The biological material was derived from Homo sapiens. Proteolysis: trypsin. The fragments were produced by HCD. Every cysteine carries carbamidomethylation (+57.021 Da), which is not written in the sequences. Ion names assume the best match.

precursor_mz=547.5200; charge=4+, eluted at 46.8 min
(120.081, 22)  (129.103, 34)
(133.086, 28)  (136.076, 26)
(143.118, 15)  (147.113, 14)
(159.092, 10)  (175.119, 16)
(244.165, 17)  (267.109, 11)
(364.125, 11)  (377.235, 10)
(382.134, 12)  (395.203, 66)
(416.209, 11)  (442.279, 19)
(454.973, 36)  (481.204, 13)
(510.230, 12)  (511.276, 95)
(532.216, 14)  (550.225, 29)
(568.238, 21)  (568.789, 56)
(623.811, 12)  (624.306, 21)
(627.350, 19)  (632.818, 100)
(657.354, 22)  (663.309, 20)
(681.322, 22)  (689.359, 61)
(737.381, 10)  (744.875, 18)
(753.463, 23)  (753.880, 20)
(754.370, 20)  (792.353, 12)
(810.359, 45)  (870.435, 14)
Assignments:
* 175.119 = y1
* 395.203 = y3
* 510.230 = y4
* 511.276 = y8++
* 568.789 = y9++
* 632.818 = y10++
* 689.359 = y11++
* 753.880 = y12++
* 267.109 = b2
* 382.134 = b3
* 481.204 = b4
* 568.238 = b5
* 681.322 = b6
* 810.359 = b7
* 623.811 = y10-H2O++
* 624.306 = y10-NH3++
* 744.875 = y12-H2O++
* 364.125 = b3-H2O
* 550.225 = b5-H2O
* 663.309 = b6-H2O
* 792.353 = b7-H2O
* 136.076 = Imm-Y
Top candidate: EHDVSLEIQDLRLEDYGR
Confidence: probable, 90%
Lower-ranked matches: nothing close
Error: -4.3 ppm | Bonds covered: 12 of 17 | From protein: Hyaluronan and proteoglycan link protein 3 (HAPLN3, Q96S86) | Residues: 126-143 | Species: Homo sapiens | Precursor neutral mass: 2186.051 Da | Residues whose order the peaks leave open: E1-H2, L11-E14, Y16-G17